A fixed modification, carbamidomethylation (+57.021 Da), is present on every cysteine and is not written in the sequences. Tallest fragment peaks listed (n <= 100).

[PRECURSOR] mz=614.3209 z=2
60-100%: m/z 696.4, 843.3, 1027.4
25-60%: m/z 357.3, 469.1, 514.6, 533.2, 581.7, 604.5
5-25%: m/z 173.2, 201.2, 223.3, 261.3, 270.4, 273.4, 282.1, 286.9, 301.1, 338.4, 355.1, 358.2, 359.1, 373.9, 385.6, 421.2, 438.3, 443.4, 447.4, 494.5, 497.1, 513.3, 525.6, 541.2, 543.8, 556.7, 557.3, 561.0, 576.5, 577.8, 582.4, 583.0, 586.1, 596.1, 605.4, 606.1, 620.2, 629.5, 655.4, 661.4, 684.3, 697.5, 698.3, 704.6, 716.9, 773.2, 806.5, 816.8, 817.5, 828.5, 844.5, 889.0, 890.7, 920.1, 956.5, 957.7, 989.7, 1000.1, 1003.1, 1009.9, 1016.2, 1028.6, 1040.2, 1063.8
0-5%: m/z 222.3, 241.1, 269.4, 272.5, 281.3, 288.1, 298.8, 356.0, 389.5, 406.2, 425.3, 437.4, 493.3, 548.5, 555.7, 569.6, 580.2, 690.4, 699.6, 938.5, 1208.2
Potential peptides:
#1 TVALFDSGVYR [firm, 99%]
Mods: none | Formula: C56H86N14O17 | Monoisotopic mass: 1226.6295 Da | Organism: Serendipita vermifera | Precursor neutral mass: 1226.627 Da
Assigned peaks: 173.2 a(2), 201.2 b(2), 338.4 y(2), 357.3 a(4), 437.4 y(3), 494.5 y(4), 514.6 y(9)++, 629.5 b(6)-H2O, 696.4 y(6), 697.5 y(6) M+1, 843.3 y(7), 844.5 y(7) M+1, 890.7 b(9), 938.5 y(8)-H2O, 956.5 y(8), 1027.4 y(9), 1028.6 y(9) M+1

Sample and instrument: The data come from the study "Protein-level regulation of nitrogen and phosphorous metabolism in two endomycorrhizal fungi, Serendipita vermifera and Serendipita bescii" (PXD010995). Species: Serendipita vermifera MAFF 305830. The sample: method: 2D LC-MS/MS, LTQ Orbitrap. Proteolytic enzyme: trypsin. The fragment scans are low resolution (about ±0.5 m/z).